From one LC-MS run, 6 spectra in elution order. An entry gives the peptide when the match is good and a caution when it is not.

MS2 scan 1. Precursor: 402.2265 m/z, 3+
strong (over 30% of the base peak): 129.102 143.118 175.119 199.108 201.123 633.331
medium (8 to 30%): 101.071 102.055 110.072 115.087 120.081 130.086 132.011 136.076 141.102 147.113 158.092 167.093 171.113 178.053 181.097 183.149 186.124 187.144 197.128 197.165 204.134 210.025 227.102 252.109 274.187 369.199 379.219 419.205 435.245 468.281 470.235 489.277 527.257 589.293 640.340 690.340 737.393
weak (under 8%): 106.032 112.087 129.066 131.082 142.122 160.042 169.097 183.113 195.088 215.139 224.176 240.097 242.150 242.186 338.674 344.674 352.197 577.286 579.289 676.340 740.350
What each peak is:
mz,ion
147.113,y1 +K
470.235,y3 +H(cam)E
527.257,y4 +G
640.340,y5 +I
737.393,y6 +P
369.199,y6^2
242.186,b2 +KL
468.281,b4 +PE
129.102,y1-18
130.086,y1-17
224.176,b2-18
102.055,imm(E)
110.072,imm(H)
Leading candidate: KLPEPIGH(cam)EK
Est. probability: 65%
Not ruled out: KLPEPIGHE(cam)K (5%)

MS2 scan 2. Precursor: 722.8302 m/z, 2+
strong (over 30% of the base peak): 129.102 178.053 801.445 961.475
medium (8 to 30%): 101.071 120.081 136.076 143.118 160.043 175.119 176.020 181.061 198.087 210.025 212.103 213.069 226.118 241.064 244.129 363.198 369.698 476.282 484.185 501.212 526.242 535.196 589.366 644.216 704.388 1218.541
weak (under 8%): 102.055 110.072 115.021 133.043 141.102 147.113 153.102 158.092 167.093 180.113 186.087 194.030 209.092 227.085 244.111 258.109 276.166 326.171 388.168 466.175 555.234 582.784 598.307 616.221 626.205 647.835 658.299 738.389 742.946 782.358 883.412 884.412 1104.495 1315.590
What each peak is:
mz,ion
175.119,y1 +R
276.166,y2 +T
363.198,y3 +S
476.282,y4 +I
589.366,y5 +L
704.388,y6 +D
801.445,y7 +P
961.475,y8 +C(cam)
241.064,b2 +C(pyrocam)P
484.185,b4 +DK
644.216,b5 +C(cam)
158.092,y1-17
466.175,b4-18
626.205,b5-18
213.069,a2
616.221,a5
326.171,internal-PDL
501.212,internal-PDKC(cam)
133.043,imm(C(cam))
Leading candidate: C(pyrocam)PDKC(cam)PDLISTR
Est. probability: 75%

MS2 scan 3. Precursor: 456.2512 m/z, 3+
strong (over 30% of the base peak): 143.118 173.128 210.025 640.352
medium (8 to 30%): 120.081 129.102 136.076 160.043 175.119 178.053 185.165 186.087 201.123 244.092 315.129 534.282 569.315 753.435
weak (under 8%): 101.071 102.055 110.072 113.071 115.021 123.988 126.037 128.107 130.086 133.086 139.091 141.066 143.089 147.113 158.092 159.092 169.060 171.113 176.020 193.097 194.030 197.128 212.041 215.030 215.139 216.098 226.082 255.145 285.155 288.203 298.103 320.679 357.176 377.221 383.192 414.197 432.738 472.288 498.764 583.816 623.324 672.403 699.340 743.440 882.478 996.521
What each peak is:
mz,ion
175.119,y1 +R
288.203,y2 +L
569.315,y4 +SH(cam)
640.352,y5 +A
320.679,y5^2
753.435,y6 +I
377.221,y6^2
882.478,y7 +E
996.521,y8 +N
498.764,y8^2
534.282,y9^2 +A
583.816,y10^2 +V
201.123,b2 +SL
158.092,y1-17
623.324,y5-17
432.738,y7-18^2
173.128,a2
143.118,internal-VA-28
171.113,internal-VA
186.087,internal-AN
216.098,internal-NE-28
226.082,internal-NE-18
244.092,internal-NE
285.155,internal-VAN
315.129,internal-ANE
357.176,internal-NEI
414.197,internal-VANE
102.055,imm(E)
110.072,imm(H)
Leading candidate: SLVANEIASH(cam)LR
Est. probability: 75%

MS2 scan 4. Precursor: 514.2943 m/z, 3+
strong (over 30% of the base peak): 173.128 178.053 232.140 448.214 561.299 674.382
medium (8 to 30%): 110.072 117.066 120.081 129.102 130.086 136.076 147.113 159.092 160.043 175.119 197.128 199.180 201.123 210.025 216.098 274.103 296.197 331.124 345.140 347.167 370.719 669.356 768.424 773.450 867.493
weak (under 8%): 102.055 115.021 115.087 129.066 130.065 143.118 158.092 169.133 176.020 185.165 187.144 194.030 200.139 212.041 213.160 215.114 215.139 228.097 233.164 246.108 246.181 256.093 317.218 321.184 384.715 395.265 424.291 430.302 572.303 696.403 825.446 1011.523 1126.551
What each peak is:
mz,ion
175.119,y1 +R
232.140,y2 +G
347.167,y3 +D
448.214,y4 +T
561.299,y5 +L
674.382,y6 +L
773.450,y7 +V
274.103,b2 +(cam)-SE
345.140,b3 +A
669.356,b6 +KPV
768.424,b7 +V
384.715,b7^2
867.493,b8 +V
158.092,y1-17
215.114,y2-17
216.098,y4-17^2
256.093,b2-18
117.066,a1
246.108,a2
296.197,internal-PVV
395.265,internal-PVVV
424.291,internal-KPVV
102.055,imm(E)
Leading candidate: (cam)-SEAKPVVVLLTDGR
Est. probability: 65%
Not ruled out: SE(cam)AKPVVVLLTDGR (5%)

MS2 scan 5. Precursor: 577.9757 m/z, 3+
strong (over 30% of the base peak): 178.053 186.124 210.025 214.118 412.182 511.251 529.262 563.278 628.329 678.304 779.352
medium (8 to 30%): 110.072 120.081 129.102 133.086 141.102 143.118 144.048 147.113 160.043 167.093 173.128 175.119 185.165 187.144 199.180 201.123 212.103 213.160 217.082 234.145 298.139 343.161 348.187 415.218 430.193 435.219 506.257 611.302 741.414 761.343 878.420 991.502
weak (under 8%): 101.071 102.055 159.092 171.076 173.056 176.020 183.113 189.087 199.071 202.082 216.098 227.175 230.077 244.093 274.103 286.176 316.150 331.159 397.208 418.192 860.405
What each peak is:
mz,ion
147.113,y1 +K
234.145,y2 +S
348.187,y3 +N
435.219,y4 +S
506.257,y5 +A
563.278,y6 +G
678.304,y7 +D
779.352,y8 +T
878.420,y9 +V
991.502,y10 +L
214.118,b2 +(cam)-GV
343.161,b3 +E
430.193,b4 +S
529.262,b5 +V
628.329,b6 +V
741.414,b7 +I
129.102,y1-18
331.159,y3-17
418.192,y4-17
761.343,y8-18
860.405,y9-18
412.182,b4-18
511.251,b5-18
186.124,a2
173.056,internal-DG
173.128,internal-VT-28
183.113,internal-VT-18
185.165,internal-VI-28
189.087,internal-ES-28
199.071,internal-ES-18
199.180,internal-IL-28
201.123,internal-VT
202.082,internal-SN
213.160,internal-VI
216.098,internal-GAS
217.082,internal-ES
227.175,internal-IL
244.093,internal-DGA
274.103,internal-TDG
286.176,internal-SVV
298.139,internal-VES-18
316.150,internal-VES
415.218,internal-VESV
102.055,imm(E)
Leading candidate: (cam)-GVESVVILVTDGASNSK
Est. probability: 75%

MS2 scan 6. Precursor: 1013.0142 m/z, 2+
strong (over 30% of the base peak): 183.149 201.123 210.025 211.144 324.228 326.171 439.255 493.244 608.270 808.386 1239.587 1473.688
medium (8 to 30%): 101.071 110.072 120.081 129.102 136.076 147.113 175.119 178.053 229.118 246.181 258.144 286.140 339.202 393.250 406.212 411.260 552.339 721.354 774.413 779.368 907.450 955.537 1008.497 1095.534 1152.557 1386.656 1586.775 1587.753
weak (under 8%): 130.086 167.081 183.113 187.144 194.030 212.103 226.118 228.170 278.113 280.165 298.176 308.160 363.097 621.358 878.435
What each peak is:
mz,ion
147.113,y1 +K
246.181,y2 +V
406.212,y3 +C(cam)
493.244,y4 +S
608.270,y5 +N(deam)
721.354,y6 +I
808.386,y7 +S
907.450,y8 +V
1008.497,y9 +T
1095.534,y10 +S
1152.557,y11 +G
1239.587,y12 +S
1386.656,y13 +F
1473.688,y14 +S
1586.775,y15 +L
229.118,b2 +DL
326.171,b3 +P
439.255,b4 +I
552.339,b5 +L
129.102,y1-18
130.086,y1-17
228.170,y2-18
308.160,b3-18
621.358,b6-18
201.123,a2
298.176,a3
411.260,a4
183.149,internal-LP-28
211.144,internal-LP
324.228,internal-LPI
363.097,internal-N(deam)SC(cam)
120.081,imm(F)
Leading candidate: DLPILSFSGSTVSIN(deam)SC(cam)VK
Est. probability: 99%
Residues the ladder does not order: D1-L2

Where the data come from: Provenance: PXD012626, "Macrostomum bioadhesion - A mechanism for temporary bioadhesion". Material from Macrostomum lignano was analysed. Sample conditions: strain: DV1; material: adhesive footprints. The digestion used trypsin. Mass spectrometer Q Exactive, fragmentation HCD.